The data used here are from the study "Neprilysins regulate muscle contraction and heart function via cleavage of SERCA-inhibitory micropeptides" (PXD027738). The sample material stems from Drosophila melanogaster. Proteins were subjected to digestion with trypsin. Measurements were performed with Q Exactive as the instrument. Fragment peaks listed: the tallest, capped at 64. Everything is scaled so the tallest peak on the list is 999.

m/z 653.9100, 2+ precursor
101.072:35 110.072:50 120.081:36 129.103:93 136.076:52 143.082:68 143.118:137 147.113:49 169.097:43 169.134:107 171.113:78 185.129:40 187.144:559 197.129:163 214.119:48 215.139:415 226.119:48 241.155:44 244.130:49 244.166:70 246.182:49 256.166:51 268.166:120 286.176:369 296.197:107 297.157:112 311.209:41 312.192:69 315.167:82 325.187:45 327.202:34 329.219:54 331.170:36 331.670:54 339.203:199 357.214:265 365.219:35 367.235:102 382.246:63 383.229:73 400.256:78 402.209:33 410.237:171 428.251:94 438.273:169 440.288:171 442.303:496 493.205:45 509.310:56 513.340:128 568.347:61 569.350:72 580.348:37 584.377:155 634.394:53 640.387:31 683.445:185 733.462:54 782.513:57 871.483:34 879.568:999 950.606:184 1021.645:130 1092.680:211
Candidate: TLAAAPVVAAPVVK, probability 99%
Mods: none; Error: +2.6 ppm; Matched intensity: 80%; Protein: Cuticular protein 31A (Cpr31A, Q8IPD5); Order not fixed by the main ion series: T1-L2, P11-V12
Peak annotations:
- 879.568: y9
- 187.144: a2
- 442.303: y4
- 215.139: b2
- 286.176: b3
- 357.214: b4
- 1092.680: y12
- 339.203: b4-H2O
- 683.445: y7
- 950.606: y10
- 440.288: y9++
- 410.237: b5-H2O
- 438.273: int(PVVAA)
- 197.129: b2-H2O
- 584.377: y6
- 143.118: int(VA-CO)
- 1021.645: y11
- 513.340: y5
- 268.166: b3-H2O
- 296.197: int(PVV)
- 367.235: int(APVV)
- 428.251: b5
- 129.103: y1-H2O
- 400.256: a5
- 171.113: int(VA)
- 143.082: int(AA)
- 782.513: y8
- 329.219: a4
- 256.166: int(LAA)
- 147.113: y1
- 246.182: y2
- 214.119: int(AAA)
- 169.097: int(AP)
- 185.129: int(LA)
- 327.202: int(LAAA)